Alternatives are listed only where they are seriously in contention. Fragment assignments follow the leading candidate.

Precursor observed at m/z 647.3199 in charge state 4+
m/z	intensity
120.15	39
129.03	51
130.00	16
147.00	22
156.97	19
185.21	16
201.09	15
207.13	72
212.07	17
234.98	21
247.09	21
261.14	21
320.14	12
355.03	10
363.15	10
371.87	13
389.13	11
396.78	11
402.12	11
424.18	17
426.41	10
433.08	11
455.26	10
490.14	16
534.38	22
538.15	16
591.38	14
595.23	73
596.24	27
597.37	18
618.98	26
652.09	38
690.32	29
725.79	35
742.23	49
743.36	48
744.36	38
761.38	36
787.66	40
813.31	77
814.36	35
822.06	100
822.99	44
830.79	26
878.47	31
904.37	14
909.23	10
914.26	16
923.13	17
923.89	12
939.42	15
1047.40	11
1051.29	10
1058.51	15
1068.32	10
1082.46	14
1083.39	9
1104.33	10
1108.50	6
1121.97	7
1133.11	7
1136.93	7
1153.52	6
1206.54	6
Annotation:
120.15 → imm(F)
129.03 → y(1)-H2O
147.00 → y(1)
207.13 → a(2)
234.98 → b(2)
261.14 → y(2)
371.87 → y(6)++
424.18 → y(3)
490.14 → b(5)-H2O
538.15 → y(4)
595.23 → y(5)
596.24 → y(5) iso1
652.09 → b(12)++
690.32 → y(13)-H2O++
742.23 → y(6)
787.66 → b(15)++
813.31 → y(7)
814.36 → y(7) iso1
822.06 → b(16)-H2O++
830.79 → b(16)++
878.47 → b(17)-H2O++
923.13 → b(18)++
1082.46 → y(10)-H2O or b(21)++
1133.11 → y(21)++
1153.52 → y(11)-H2O
Proposed sequence: SFSSVGTDHRDLLASSLAFGNYNK (prob. 99%)
Mass error: -0.2 ppm; Explained intensity: 57%; Bonds covered: 12 of 23; Residues whose order the peaks leave open: S1-F2, S4-L12, L13-S15

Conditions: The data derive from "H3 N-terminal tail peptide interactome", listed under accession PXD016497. The biological material was derived from Xenopus laevis. Recorded for this sample: material: egg extract; extract: biotinylated H3.3 N-terminal tail peptide pull-down, streptavidin beads. Protease: trypsin. These are HCD spectra acquired on Orbitrap Fusion. Low-resolution MS/MS; allow 0.5 m/z on fragment masses.